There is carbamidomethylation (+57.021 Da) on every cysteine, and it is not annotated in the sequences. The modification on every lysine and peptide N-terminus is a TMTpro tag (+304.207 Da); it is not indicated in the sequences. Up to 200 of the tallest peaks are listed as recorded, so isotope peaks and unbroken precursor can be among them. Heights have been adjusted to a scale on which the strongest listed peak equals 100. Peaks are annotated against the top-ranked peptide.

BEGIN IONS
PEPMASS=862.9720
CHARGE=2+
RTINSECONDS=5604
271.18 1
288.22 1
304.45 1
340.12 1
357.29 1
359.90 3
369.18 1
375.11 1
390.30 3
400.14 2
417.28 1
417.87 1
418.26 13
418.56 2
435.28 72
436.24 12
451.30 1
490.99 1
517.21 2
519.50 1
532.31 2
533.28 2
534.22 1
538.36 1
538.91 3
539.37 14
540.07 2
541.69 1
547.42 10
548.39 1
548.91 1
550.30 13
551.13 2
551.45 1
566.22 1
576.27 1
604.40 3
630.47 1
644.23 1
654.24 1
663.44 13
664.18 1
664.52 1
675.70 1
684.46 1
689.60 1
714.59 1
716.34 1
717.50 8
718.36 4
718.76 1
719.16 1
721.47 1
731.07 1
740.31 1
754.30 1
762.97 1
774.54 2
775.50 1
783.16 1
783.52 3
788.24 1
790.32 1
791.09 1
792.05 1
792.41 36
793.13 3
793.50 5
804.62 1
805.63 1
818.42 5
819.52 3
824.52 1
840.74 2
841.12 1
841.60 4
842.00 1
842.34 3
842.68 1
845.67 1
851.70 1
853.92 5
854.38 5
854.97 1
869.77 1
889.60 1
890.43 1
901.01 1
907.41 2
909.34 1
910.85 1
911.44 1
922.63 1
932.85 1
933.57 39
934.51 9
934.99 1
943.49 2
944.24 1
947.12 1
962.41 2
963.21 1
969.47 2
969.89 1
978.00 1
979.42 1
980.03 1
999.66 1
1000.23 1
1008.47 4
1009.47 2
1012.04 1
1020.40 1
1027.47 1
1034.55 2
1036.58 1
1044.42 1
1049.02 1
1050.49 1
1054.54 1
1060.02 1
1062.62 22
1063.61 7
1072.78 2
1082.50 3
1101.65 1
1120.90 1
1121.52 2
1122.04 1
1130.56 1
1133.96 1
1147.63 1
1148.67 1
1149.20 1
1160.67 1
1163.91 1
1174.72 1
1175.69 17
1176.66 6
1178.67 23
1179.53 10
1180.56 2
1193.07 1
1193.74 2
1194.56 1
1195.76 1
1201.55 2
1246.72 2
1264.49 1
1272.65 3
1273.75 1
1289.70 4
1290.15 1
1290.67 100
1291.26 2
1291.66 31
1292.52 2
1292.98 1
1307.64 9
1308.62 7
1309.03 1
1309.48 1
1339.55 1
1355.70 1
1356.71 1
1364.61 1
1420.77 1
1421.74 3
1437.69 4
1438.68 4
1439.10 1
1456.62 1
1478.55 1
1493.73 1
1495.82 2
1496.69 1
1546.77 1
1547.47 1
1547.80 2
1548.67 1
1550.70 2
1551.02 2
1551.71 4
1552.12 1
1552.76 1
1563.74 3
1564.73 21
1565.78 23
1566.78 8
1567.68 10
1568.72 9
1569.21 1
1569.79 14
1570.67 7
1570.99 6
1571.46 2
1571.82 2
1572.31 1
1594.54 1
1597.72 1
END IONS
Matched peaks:
y3: 435.28
y4: 550.30
y5: 663.44
y6: 792.41
y7: 907.41
y8: 1008.47
y9: 1121.52
y10: 1178.67
y11: 1307.64
b2: 547.42
b3: 604.40
b4: 717.50
b5: 818.42
b6: 933.57
b7: 1062.62
b8: 1175.69
b9: 1290.67
b10: 1437.69
y4-NH3: 533.28
y6-H2O: 774.54
y11-H2O: 1289.70
b9-H2O: 1272.65
a1: 390.30
b1 or y3-NH3: 418.26
y3 isotope: 436.24
y4-NH3 isotope: 534.22
b2 isotope: 548.39
y4 isotope: 551.13
b4 isotope: 718.36
y6-H2O isotope: 775.50
b5 isotope: 819.52
b6 isotope: 934.51
y8 isotope: 1009.47
b7 isotope: 1063.61
b8 isotope: 1176.66
y10 isotope: 1179.53
b9-H2O isotope: 1273.75
y11 isotope: 1308.62
Sequence: LEGLTDEIN(+0.98)FLR
Posterior probability: 99%
Other contenders: none
Molecular formula: C71[13C]7H126N16[15N]2O25
Monoisotopic mass: 1723.9317 Da
Precursor mass error: -1.3 ppm
Backbone bonds with an ion: 10 of 11
From protein: Keratin, type II cytoskeletal 8 (KRT8, P05787)
Taxon: Homo sapiens
Residues whose order the peaks leave open: L11-R12

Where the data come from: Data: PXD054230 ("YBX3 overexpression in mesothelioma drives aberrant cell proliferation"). Sample from Homo sapiens. OOPS (AGPC phase partition) interfaces and inputs solubilised in RapiGest, reduced, alkylated, trypsin digested, TMTpro labelled, high-pH reverse-phase fractionated; nano-LC C18 on Orbitrap Eclipse, DDA with TMT MS2/MS3. The sample: material: cultured cells; mixed conditions: mesothelioma patient-derived cell lines 7T, 8T, 13T and healthy primary control cells. Digestion: trypsin. Peptide fragmentation: CID. Fragment masses are of low resolution, good to about 0.5 m/z.